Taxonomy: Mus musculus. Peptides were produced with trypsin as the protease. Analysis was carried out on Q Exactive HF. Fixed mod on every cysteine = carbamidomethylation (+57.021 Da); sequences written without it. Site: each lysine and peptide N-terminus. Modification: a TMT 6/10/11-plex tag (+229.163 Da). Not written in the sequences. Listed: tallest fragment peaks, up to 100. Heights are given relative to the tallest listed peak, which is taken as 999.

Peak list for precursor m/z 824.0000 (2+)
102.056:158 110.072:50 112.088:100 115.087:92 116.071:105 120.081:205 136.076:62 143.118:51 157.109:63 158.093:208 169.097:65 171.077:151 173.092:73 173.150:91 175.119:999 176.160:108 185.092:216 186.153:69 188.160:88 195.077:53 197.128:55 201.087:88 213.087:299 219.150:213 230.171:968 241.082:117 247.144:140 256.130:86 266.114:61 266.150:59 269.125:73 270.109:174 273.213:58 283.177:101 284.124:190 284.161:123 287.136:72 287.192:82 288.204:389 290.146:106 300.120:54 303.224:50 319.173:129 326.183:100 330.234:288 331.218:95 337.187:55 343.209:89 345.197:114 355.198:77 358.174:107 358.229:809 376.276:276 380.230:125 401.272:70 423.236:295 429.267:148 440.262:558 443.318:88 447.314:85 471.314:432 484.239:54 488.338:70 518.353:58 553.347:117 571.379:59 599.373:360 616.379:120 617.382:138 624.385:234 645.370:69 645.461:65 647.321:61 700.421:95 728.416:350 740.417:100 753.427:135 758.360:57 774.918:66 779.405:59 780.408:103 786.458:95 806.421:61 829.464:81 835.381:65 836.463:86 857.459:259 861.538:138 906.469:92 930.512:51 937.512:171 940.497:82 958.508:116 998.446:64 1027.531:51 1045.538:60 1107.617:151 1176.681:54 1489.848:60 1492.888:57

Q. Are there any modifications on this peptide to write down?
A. None.

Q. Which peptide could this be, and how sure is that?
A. QITVDSELRK 95%

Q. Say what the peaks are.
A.
376.276,y1
645.461,y3
861.538,y5
1176.681,y8
358.229,b1
471.314,b2
786.458,b5
330.234,a1
443.318,a2
102.056,imm. E
112.088,imm. R-NH3
230.171,cleaved tag

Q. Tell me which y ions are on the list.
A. y1, y3, y5 and y8.